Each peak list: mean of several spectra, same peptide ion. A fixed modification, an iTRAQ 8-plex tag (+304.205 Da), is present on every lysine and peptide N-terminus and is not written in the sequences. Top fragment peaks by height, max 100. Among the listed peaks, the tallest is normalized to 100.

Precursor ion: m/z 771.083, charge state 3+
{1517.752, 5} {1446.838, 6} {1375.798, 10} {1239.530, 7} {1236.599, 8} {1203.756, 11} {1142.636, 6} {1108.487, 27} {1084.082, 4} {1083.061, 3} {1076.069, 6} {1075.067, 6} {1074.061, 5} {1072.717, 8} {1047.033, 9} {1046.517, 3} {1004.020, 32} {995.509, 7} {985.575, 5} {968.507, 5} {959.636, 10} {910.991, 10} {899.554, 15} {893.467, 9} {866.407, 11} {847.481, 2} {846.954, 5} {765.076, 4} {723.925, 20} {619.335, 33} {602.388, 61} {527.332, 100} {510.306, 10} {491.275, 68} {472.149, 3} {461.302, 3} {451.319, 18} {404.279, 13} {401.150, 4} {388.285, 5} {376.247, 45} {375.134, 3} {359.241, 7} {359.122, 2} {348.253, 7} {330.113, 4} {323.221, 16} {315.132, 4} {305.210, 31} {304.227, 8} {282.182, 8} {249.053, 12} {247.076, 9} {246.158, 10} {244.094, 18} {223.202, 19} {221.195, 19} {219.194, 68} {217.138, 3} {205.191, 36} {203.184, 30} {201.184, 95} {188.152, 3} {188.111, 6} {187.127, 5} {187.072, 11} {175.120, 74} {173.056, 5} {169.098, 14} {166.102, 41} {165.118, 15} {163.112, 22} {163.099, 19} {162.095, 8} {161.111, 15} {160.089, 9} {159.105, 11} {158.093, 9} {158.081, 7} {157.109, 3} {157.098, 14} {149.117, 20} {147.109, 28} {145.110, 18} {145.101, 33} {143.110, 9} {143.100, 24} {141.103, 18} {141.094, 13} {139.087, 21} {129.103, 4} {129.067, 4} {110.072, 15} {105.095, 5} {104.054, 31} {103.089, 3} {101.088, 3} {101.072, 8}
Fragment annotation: y1 +R 175.120; y2 +A 246.158; y3 +L 359.241; y5 +PA 527.332; y6 +K 959.636; y7 +L 1072.717; y8 +M 1203.756; y8^2+ 602.388; y10 +GN(+0.98) 1375.798; y11 +A 1446.838; y11^2+ 723.925; y13^2+ +MD 846.954; y15^2+ +GA 910.991; y16^2+ +D 968.507; b1 +A 376.247; b2 +D 491.275; b4 +GA 619.335; b9 1108.487; b10 +M 1239.530; y1-18 157.109; y1-17 158.093; y5-17 510.306; a1 348.253; precursor-18^3+ 765.076; internal DGA 244.094; internal PAL 282.182; internal DAGN(+0.98) 359.122; internal DGAM 375.134; Imm-M 104.054; tag ion 305.210
Call: ADGAMDAGN(+0.98)MLKPALAR
Confidence: 0.99
PTMs: deamidation on N9
Share of listed intensity explained: 41%
Backbone bonds with an ion: 12 of 16
Protein match: Chaperone protein ClpB (clpB, P63284)
Position in protein: 289-305
Species: Escherichia coli
Order not fixed by the main ion series: G3-A4, M5-D6, G8-N9, P13-A14

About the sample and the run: Sampled organism(s): Escherichia coli. The experiment used HCD for fragmentation.